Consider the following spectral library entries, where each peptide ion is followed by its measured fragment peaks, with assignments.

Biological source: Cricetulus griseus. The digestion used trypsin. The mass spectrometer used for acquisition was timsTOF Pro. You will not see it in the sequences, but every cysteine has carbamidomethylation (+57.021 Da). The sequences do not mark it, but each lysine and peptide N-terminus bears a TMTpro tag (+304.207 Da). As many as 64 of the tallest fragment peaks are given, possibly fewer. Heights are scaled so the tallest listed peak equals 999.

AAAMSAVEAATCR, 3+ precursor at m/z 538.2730
104.0530 46 imm M
110.0680 102
159.0840 56
169.1320 294
173.0960 115
175.1230 67
197.1210 45
201.0900 94
223.1000 85
229.1440 88
231.1060 104
237.1240 111
249.1400 49
251.2470 718
255.2470 999
259.2620 826
261.2690 815
265.2820 833
271.0990 46
283.0940 45
285.1800 119
289.1850 68
305.2160 44 whole tag
309.1560 91
315.1110 122
318.1240 78 y(2)-NH3
341.2120 33
361.1320 37
365.1510 50
367.1590 24
376.2500 125 b(1)
388.2880 35
401.1620 24
410.2420 22
419.1720 47 y(3)-NH3
419.2940 36 a(2)
436.1960 65 y(3)
446.2920 37
447.2900 307 b(2)
461.3050 88
487.2720 21
490.3300 76 a(3)
502.3660 26
507.2320 110 y(4)
517.3250 25
518.3250 417 b(3)
530.3610 58
548.3730 175
578.2700 188 y(5)
621.3710 33 a(4)
649.3620 163 b(4)
669.2820 39
689.2990 56 y(6)-H2O
690.2940 23
695.4970 23
707.3140 286 y(6)
718.3840 161 b(5)-H2O
736.3970 143 b(5)
749.4880 26
789.4240 24 b(6)-H2O
806.3800 113 y(7)
807.4270 59 b(6)
922.6100 37
1077.7419 21
Est. probability: 0.99

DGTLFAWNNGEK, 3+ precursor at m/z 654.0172
110.0720 121
120.0820 674 imm F
136.0680 39
145.0860 28
158.0870 28
159.0930 667 imm W
167.0760 39
170.0610 77
173.1470 30
195.0610 41
203.0980 30
205.1040 54
229.1140 35
233.1780 53
251.2500 632
255.2500 625
257.2570 682
259.2580 999
263.2680 931
265.2840 795
277.1330 28
283.1860 94
285.1130 47
287.1600 33
313.1260 35
337.1540 19
349.2870 34
363.1400 16
369.1560 34
373.1750 37
418.3000 22
420.2460 26 b(1)
450.3050 27
451.3190 156 y(1)
477.2630 25 b(2)
550.3190 48 a(3)
560.2970 51 b(3)-H2O
562.3500 18 y(2)-H2O
578.3060 204 b(3)
580.3550 60 y(2)
637.3810 108 y(3)
646.4080 100
647.3880 23
651.3100 25
651.3980 20
663.3970 62 a(4)
673.3820 33 b(4)-H2O
691.3920 368 b(4)
734.3990 20 y(4)-NH3
751.4260 84 y(4)
759.4960 34
791.3350 18
810.4680 57 a(5)
836.4090 17
838.4620 232 b(5)
849.4370 22
865.4690 20 y(5)
866.3950 82
893.5200 17
909.5010 208 b(6)
951.4720 17
979.4870 22
981.5500 25
1080.6930 23
Est. probability: 0.99